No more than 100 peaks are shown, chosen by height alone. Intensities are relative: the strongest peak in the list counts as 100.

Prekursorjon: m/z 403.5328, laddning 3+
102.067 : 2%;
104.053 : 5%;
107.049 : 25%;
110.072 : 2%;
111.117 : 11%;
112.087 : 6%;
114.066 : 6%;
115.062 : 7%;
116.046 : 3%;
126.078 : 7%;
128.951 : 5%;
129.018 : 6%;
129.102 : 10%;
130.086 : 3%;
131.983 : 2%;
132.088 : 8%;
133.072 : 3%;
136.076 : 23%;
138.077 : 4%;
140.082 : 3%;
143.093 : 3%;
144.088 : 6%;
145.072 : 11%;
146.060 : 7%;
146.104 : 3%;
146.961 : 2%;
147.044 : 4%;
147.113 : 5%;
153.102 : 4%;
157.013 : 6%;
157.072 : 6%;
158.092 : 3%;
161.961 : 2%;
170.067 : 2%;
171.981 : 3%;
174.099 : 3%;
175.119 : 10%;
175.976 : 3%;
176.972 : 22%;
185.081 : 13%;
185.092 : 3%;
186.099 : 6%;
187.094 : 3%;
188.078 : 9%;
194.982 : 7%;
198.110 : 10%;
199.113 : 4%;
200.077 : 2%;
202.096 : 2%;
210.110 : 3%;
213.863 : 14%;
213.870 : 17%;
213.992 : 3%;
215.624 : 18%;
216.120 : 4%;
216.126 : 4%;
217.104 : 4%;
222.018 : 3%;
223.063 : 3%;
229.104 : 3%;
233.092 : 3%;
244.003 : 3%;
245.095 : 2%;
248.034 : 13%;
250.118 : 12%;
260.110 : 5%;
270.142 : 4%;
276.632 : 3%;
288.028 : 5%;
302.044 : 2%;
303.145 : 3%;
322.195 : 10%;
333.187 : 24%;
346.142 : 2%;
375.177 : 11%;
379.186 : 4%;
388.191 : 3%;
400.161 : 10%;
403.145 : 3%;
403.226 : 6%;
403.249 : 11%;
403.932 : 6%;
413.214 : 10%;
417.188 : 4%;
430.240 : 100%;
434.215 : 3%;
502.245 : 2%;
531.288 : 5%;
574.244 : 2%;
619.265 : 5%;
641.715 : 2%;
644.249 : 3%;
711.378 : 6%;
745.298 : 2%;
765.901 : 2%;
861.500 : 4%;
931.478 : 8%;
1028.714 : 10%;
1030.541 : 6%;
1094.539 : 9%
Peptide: NYRPM(+15.99)TPGTR
P(correct): 99%
Other candidates: none
Modified residues: oxidation on M5
Molecular formula: C50H81N17O16S
Share of listed intensity explained: 38%
Cleavages seen: 7 of 9
Residues the ladder does not order: P4-M5, G8-T9
Annotation: 175.119 (y_1), 333.187 (y_3), 430.240 (y_4), 215.624 (y_4^2), 531.288 (y_5), 388.191 (y_7^2), 931.478 (y_8), 1094.539 (y_9), 434.215 (b_3), 158.092 (y_1-NH3), 413.214 (y_4-NH3), 711.378 (y_7-CH4SO), 379.186 (y_7-H2O^2), 1030.541 (y_9-CH4SO), 417.188 (b_3-NH3), 250.118 (a_2), 346.142 (PM(+15.99)T internal), 502.245 (RPM(+15.99)T internal), 104.053 (immonium M), 112.087 (immonium R-NH3), 136.076 (immonium Y), 216.126 (y_4^2+i)

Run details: Sample origin: Synechocystis sp. PCC 6803. Sample conditions: strain: PCC 6803 wild type; material: cells; genotype: wild type carrying rhamnose-inducible FLAG-tagged protein plasmid; medium: CD medium, high-density cultivation; time: 24 h after rhamnose induction; extract: anti-FLAG co-immunoprecipitation eluate. Digested with trypsin. The spectra were recorded on Q Exactive HF. Multiply charged fragments may be listed at their singly charged m/z, since the data were charge-deconvoluted.